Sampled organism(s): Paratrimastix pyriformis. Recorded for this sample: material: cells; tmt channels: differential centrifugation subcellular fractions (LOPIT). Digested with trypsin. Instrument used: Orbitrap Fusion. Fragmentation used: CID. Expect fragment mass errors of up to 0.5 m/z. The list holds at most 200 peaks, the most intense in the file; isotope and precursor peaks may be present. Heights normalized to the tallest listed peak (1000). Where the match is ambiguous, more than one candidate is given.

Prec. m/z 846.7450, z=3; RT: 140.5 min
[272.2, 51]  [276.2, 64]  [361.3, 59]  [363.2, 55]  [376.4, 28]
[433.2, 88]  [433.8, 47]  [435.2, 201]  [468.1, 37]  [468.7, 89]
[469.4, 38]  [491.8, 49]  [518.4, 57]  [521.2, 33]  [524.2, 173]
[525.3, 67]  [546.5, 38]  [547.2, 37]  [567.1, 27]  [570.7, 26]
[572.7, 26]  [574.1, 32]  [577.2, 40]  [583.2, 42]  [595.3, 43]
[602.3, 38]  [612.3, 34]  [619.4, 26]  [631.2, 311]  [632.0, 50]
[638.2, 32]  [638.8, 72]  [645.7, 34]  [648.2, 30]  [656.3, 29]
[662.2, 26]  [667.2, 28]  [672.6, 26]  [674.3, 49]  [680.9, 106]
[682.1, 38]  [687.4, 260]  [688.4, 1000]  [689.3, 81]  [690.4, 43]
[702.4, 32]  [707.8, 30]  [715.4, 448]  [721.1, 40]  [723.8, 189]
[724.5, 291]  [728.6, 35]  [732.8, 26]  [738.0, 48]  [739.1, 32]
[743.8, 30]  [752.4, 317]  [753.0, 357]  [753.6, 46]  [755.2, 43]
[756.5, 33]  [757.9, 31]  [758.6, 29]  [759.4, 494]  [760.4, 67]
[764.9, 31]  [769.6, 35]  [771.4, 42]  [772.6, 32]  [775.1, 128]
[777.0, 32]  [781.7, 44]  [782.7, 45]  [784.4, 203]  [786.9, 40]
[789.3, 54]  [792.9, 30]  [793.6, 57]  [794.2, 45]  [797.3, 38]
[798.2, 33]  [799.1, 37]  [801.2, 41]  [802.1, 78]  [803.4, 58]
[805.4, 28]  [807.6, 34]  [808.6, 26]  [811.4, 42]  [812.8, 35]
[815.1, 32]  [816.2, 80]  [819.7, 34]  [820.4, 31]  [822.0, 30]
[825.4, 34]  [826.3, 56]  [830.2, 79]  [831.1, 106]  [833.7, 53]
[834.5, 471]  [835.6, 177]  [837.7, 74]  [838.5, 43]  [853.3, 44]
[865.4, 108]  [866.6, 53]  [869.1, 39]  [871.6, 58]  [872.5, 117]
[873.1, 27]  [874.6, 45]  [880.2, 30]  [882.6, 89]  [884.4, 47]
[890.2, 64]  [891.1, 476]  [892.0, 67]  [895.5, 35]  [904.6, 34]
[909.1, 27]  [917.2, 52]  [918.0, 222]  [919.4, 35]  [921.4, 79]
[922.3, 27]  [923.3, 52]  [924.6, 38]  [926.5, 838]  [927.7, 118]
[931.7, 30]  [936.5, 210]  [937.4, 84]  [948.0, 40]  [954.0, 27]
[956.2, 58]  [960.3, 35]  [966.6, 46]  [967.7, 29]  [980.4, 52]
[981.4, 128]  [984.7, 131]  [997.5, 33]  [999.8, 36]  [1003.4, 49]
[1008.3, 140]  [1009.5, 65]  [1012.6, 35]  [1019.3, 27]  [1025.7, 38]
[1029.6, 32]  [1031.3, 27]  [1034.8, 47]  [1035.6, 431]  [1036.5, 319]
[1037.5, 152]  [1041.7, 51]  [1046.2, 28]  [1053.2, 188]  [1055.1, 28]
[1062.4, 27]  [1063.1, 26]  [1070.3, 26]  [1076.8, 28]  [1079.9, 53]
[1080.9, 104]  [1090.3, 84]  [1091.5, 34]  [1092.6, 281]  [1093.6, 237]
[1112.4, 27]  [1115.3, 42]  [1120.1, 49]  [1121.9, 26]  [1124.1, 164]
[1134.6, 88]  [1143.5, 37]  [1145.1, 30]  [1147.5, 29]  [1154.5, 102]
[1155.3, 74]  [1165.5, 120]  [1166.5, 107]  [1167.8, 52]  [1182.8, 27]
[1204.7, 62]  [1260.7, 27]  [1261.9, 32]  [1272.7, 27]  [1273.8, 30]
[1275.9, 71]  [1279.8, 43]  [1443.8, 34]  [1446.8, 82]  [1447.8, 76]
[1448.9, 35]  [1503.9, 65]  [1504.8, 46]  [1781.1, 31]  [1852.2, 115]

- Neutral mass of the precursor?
  Evaluating 3 × (m/z − 1.00728) gives 2537.213 Da.

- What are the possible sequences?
  (tmt)-YNMNLAVGPALEDSFYYEGR
Confidence: firm

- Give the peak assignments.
  361.3	y3
524.2	y4
687.4	y5
834.5	y6
921.4	y7
1165.5	y9
1446.8	y12
723.8	y12 2+
865.4	b5
936.5	b6
468.7	b6 2+
1035.6	b7
1092.6	b8
1260.7	b10
631.2	b10 2+
926.5	b15 2+
1008.3	b16 2+
1154.5	b18 2+
1147.5	y9-H2O
752.4	b4 or y13 2+
525.3	y4 13C
835.6	y6 13C
866.6	b5 13C
922.3	y7 13C
937.4	b6 13C
1093.6	b8 13C
1166.5	y9 13C
1447.8	y12 13C

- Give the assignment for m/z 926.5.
  The ion observed at m/z 926.5 is b15 2+. It represents the first 15 residues (YNMNLAVGPALEDSF), charge 2+.

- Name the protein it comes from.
  threonine--tRNA ligase (PAPYR_30, A0ABQ8UUP6), residues 94 to 113.